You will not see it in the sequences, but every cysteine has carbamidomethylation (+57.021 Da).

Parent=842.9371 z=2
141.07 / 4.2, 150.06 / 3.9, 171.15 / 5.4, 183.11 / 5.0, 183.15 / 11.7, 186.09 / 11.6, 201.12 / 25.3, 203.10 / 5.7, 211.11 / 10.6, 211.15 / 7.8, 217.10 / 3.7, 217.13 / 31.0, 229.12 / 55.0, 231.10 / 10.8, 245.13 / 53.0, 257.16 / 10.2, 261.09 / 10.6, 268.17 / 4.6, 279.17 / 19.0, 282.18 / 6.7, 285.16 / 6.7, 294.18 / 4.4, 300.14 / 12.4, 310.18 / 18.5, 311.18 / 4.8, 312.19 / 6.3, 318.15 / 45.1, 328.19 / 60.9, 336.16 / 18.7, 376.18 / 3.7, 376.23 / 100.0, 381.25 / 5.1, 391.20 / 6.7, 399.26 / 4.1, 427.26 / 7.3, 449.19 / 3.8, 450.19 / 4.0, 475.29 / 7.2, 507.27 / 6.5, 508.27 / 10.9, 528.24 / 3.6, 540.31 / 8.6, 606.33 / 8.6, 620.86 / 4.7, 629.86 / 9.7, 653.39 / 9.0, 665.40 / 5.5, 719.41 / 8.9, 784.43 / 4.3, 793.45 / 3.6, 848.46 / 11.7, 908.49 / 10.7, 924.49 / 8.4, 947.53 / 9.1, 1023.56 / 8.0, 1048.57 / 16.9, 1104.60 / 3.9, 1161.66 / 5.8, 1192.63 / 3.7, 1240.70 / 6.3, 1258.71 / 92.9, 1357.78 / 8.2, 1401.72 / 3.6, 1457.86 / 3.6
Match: GGAVPIGIGIGNADITEM
Conf.: 55%
Observed mass: 1683.860 Da
Peak labels:
150.06 → y1
186.09 → b3
257.16 → a4
261.09 → y2-18
285.16 → b4
665.40 → b8
1192.63 → b14

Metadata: The sample was prepared from Homo sapiens. Sample conditions: material: decellularized lung tissue. The digesting enzyme was trypsin. The fragmentation method was HCD, and the measurements were made on Orbitrap Fusion Lumos.